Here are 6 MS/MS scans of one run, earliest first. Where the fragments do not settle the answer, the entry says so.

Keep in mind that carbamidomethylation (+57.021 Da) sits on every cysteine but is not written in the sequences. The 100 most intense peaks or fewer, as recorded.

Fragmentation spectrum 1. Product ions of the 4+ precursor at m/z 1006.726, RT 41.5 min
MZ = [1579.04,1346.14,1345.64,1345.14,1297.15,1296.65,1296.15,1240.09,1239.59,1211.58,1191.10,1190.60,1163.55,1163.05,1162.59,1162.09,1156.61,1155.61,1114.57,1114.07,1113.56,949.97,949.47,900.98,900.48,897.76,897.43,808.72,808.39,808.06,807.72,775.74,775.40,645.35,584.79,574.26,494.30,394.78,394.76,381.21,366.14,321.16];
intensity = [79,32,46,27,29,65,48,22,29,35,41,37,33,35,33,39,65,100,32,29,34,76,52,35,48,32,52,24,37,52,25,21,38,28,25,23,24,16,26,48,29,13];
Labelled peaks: 381.21 y3 | 494.30 y4 | 574.26 b6 | 807.72 y22+++ | 808.06 y22+++ isotope | 808.39 y22+++ 2nd isotope | 808.72 y22+++ 3rd isotope | 900.48 y8 | 949.47 y17++ | 949.97 y17++ isotope | 1113.56 y21-H3PO4++ | 1114.07 y21-H3PO4++ isotope | 1114.57 y21-H3PO4++ 2nd isotope | 1155.61 y11 | 1156.61 y11 isotope | 1162.09 y22-H3PO4++ | 1162.59 y22-H3PO4++ isotope | 1190.60 y23-H3PO4++ | 1191.10 y23-H3PO4++ isotope | 1239.59 y23++ | 1240.09 y23++ isotope | 1296.15 y25-H3PO4++ | 1296.65 y25-H3PO4++ isotope | 1297.15 y25-H3PO4++ 2nd isotope | 1345.14 y25++ | 1345.64 y25++ isotope | 1346.14 y25++ 2nd isotope
Candidates: {"ACSLAASEGLSSAQPNGPPEAEPRPPQS(ph)PASTASFIFSK via the M+2 peak": 0.85}
Modified residues: phosphorylation on S28 | Calculated monoisotopic mass: 4020.8565 Da | Measured neutral mass: 4022.875 Da (M+2 peak)

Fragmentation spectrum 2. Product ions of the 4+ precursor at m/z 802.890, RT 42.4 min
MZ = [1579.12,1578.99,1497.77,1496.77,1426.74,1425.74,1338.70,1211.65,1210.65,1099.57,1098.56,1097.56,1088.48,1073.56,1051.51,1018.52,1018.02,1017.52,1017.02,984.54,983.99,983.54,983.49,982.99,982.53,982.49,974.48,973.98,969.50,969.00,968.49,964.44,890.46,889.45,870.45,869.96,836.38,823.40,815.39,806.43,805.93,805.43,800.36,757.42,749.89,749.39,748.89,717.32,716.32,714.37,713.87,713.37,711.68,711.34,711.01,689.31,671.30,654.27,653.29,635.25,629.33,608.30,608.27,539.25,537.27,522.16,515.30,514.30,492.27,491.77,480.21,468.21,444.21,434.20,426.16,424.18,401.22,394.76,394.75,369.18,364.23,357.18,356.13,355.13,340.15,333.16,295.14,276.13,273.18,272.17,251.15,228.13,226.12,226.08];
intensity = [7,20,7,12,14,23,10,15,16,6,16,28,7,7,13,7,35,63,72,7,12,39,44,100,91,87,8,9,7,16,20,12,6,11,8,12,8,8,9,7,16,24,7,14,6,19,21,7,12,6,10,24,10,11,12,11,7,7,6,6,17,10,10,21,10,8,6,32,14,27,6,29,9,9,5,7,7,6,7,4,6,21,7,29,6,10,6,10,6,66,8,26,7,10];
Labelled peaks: 226.12 int. PQ | 228.13 b2 | 272.17 y2 | 273.18 y2 isotope | 276.13 int. FQ | 333.16 int. GFQ | 340.15 b3-NH3 | 357.18 b3 | 401.22 y3 | 434.20 int. TGFQ | 444.21 b4 | 491.77 y8++ | 492.27 y8++ isotope | 514.30 y4 | 515.30 y4 isotope | 522.16 int. PS(ph)QE | 629.33 y5 | 635.25 int. PS(ph)QEL | 671.30 b7-H2O | 689.31 b7 | 711.01 y18+++ | 711.34 y18+++ isotope | 711.68 y18+++ 2nd isotope | 713.37 y12++ | 713.87 y12++ isotope | 714.37 y12++ 2nd isotope | 748.89 y13++ | 749.39 y13++ isotope | 749.89 y13++ 2nd isotope | 757.42 y6 | 805.43 y14++ | 805.93 y14++ isotope | 806.43 y14++ 2nd isotope | 836.38 b8 | 869.96 y15++ | 870.45 y15++ isotope | 964.44 b9 | 968.49 y17-H3PO4++ | 969.00 y17-H3PO4++ isotope | 969.50 y17-H3PO4++ 2nd isotope | 982.53 y8 | 983.54 y8 isotope | 984.54 y8 2nd isotope | 1017.02 y18-H3PO4++ | 1017.52 y18-H3PO4++ isotope | 1018.02 y18-H3PO4++ 2nd isotope | 1018.52 y18-H3PO4++ 3rd isotope | 1073.56 y19-H3PO4++ | 1097.56 y9 | 1098.56 y9 isotope | 1099.57 y9 2nd isotope | 1210.65 y10 | 1211.65 y10 isotope | 1338.70 y11 | 1425.74 y12 | 1426.74 y12 isotope | 1496.77 y13 | 1497.77 y13 isotope
Candidates: {"NLESSTGFQIPS(ph)QELASQIDPQKDIEPR via the M+1 peak": 0.99}
Modified residues: phosphorylation on S12 | Calculated monoisotopic mass: 3206.5133 Da | Measured neutral mass: 3207.531 Da (M+1 peak)

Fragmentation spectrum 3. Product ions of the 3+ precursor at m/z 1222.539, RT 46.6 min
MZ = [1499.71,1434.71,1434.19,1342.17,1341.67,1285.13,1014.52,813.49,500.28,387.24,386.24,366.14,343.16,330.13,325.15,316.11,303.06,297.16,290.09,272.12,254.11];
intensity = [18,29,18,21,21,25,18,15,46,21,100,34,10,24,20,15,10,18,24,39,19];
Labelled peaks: 254.11 b3-H2O | 272.12 b3 | 316.11 int. EEG | 325.15 b4-H2O | 330.13 int. AEE | 343.16 b4 | 386.24 y4 | 387.24 y4 isotope | 500.28 y5 | 813.49 y8 | 1014.52 y19-H3PO4++
Candidates: {"EAAAEEGELES(ph)QDVS(ph)DLTTVEREDSSLLNPAAK via the M+2 peak": 0.20, "EAAAEEGELES(ph)QDVSDLTTVEREDS(ph)SLLNPAAK via the M+2 peak": 0.10, "EAAAEEGELES(ph)QDVSDLT(ph)TVEREDSSLLNPAAK via the M+2 peak": 0.10, "EAAAEEGELES(ph)QDVSDLTT(ph)VEREDSSLLNPAAK via the M+2 peak": 0.10}
Measured neutral mass: 3664.595 Da (M+2 peak)

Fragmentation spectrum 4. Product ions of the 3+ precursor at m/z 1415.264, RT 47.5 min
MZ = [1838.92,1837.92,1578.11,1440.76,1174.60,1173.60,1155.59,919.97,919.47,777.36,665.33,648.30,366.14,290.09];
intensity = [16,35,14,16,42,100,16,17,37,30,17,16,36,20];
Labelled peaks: 777.36 y7 | 919.47 y18++ | 919.97 y18++ isotope | 1155.59 y11-H2O | 1173.60 y11 | 1174.60 y11 isotope | 1440.76 y14 | 1837.92 y18 | 1838.92 y18 isotope
Candidates: {"TECESGTTS(ph)WESDDEEQGPTVPADNGPIPSLVGDDTLEK via the M+1 peak": 0.15, "TECESGTTSWES(ph)DDEEQGPTVPADNGPIPSLVGDDTLEK via the M+1 peak": 0.10, "TECES(ph)GTTSWESDDEEQGPTVPADNGPIPSLVGDDTLEK via the M+1 peak": 0.10, "TECESGTT(ph)SWESDDEEQGPTVPADNGPIPSLVGDDTLEK via the M+1 peak": 0.05}
Measured neutral mass: 4242.770 Da (M+1 peak)

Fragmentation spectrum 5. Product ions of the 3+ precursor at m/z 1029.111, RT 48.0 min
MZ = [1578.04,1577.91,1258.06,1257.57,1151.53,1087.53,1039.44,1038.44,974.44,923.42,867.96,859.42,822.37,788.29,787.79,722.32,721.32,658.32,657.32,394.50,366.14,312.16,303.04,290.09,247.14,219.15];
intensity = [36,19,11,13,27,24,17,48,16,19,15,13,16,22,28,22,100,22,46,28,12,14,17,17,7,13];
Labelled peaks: 219.15 int. FV-CO | 247.14 int. FV | 312.16 b3-H2O | 657.32 y7-CH4SO | 658.32 y7-CH4SO isotope | 721.32 y7 | 722.32 y7 isotope | 822.37 y8 | 859.42 y9-CH4SO | 923.42 y9 | 974.44 y10-CH4SO | 1038.44 y10 | 1039.44 y10 isotope | 1087.53 y11-CH4SO | 1151.53 y11
Candidates: {"ESLSGDTGS(ph)LSCDNALFVIDTTPGM(ox)SADK via the M+1 peak": 0.15, "ESLSGDTGSLS(ph)CDNALFVIDTTPGM(ox)SADK via the M+1 peak": 0.15, "ESLS(ph)GDTGSLSCDNALFVIDTTPGM(ox)SADK via the M+1 peak": 0.10, "ES(ph)LSGDTGSLSCDNALFVIDTTPGM(ox)SADK via the M+1 peak": 0.10}
Measured neutral mass: 3084.311 Da (M+1 peak)

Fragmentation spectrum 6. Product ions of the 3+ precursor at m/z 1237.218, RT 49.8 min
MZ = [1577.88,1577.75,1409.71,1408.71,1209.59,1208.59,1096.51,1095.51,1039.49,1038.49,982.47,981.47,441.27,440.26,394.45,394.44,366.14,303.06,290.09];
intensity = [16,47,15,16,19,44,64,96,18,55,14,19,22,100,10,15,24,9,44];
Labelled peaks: 440.26 y4 | 441.27 y4 isotope | 981.47 y9 | 982.47 y9 isotope | 1038.49 y10 | 1039.49 y10 isotope | 1095.51 y11 | 1096.51 y11 isotope | 1208.59 y12 | 1209.59 y12 isotope | 1408.71 y14 | 1409.71 y14 isotope
Candidates: {"EDADGERADS(ph)TYGSSSLTYTLSLLGGPEAEDPAPR via the M+2 peak": 0.10, "EDADGERADSTYGS(ph)SSLTYTLSLLGGPEAEDPAPR via the M+2 peak": 0.10, "EDADGERADSTYGSS(ph)SLTYTLSLLGGPEAEDPAPR via the M+2 peak": 0.10, "EDADGERADSTYGSSS(ph)LTYTLSLLGGPEAEDPAPR via the M+2 peak": 0.10}
Measured neutral mass: 3708.632 Da (M+2 peak)

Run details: Material from Homo sapiens was analysed. Recorded for this sample: strain: U2OS; material: cells; genotype: stable HA-RelA expression; treatment: etoposide; dose: 50 µM; time: 120 min; medium: DMEM with 10% FBS; extract: anti-HA RelA immunoprecipitation, TiO2 phosphopeptide enrichment. Proteins were proteolysed with trypsin. Acquired on Q Exactive HF with HCD.